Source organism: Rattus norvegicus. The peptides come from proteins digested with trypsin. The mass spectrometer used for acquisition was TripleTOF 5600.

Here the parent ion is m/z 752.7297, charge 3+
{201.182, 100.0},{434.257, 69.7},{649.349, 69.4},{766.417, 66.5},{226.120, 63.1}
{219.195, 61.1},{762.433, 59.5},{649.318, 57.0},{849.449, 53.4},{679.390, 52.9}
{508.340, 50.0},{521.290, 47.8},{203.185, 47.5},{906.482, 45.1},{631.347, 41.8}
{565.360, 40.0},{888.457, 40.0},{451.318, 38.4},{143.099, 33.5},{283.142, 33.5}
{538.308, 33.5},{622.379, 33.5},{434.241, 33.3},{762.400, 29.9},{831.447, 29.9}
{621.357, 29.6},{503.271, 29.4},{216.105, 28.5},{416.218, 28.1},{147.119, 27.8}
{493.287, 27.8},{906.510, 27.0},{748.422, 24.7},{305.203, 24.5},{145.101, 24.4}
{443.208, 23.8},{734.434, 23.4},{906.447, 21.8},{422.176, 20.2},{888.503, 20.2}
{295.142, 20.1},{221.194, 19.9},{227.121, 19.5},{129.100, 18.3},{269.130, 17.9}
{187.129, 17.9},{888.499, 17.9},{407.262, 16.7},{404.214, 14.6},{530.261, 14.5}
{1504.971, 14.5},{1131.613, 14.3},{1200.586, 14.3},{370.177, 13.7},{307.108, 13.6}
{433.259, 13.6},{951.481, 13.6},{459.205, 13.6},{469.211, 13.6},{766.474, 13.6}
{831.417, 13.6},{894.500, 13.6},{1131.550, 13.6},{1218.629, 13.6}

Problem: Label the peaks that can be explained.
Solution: 434.26 [b1], 649.35 [b3], 762.43 [b4], 849.45 [b5], 508.34 [y2], 521.29 [b2], 906.48 [b6], 631.35 [b3-H2O], 565.36 [y3], 888.46 [b6-H2O], 451.32 [y1], 283.14 [int(GPQ)], 622.38 [y4], 831.45 [b5-H2O], 621.36 [a3], 503.27 [b2-H2O], 416.22 [int(SQLS)], 493.29 [a2], 748.42 [y6-H2O], 734.43 [a4], 1131.61 [b8], 894.50 [y8], 1218.63 [b9]

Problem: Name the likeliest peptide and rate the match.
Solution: [iTRAQ8plex]-ESQLSGPQSSGGASGGGGK[iTRAQ8plex] (0.99)

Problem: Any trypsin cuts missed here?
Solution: It has none.

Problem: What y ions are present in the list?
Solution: y1, y2, y3, y4 and y8.

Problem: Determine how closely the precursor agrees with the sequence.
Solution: By calculation the m/z is 752.7274, which means an error of +3.1 ppm.